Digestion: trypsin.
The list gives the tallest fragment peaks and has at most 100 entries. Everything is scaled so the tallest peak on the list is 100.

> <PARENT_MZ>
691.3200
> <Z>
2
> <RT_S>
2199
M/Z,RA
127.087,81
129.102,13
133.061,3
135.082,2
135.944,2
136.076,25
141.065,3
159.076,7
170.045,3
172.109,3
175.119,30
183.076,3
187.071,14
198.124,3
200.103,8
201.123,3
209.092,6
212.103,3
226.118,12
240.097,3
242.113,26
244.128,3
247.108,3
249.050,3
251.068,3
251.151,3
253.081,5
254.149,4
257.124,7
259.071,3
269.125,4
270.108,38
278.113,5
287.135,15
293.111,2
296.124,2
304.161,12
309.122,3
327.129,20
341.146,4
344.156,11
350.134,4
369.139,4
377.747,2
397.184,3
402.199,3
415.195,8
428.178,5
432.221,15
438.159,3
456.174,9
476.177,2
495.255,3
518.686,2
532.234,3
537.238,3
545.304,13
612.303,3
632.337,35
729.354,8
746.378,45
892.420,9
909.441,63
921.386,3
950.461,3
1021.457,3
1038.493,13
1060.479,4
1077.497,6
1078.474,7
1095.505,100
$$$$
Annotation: 1095.505 (y_9), 909.441 (y_7), 746.378 (y_6), 270.108 (b_2-NH3), 632.337 (y_5), 175.119 (y_1), 136.076 (imm Y), 327.129 (b_3-NH3), 432.221 (y_3), 287.135 (b_2), 187.071 (internal GE), 545.304 (y_4), 1038.493 (y_8), 304.161 (y_2), 344.156 (b_3), 456.174 (b_4-NH3), 892.420 (y_7-NH3), 415.195 (y_3-NH3), 729.354 (y_6-NH3), 159.076 (internal GE-CO), 1078.474 (b_9), 1077.497 (y_9-H2O), 278.113 (internal YN), 350.134 (internal GEY), 269.125 (b_2-H2O), 1021.457 (y_8-NH3), 201.123 (internal SL), 293.111 (internal EY)
ID: DK(carb)GEYNSLQER
Confidence: likely
Alternatives: (carb)-DKGEYNSLQER, long shot
The doubt is over which residue is modified.
From protein: Beta-galactosidase (GCM10007049_26880, A0A918Q544)
Position in protein: 661-671
Protein's organism: Echinicola pacifica
Neutral mass: 1380.625 Da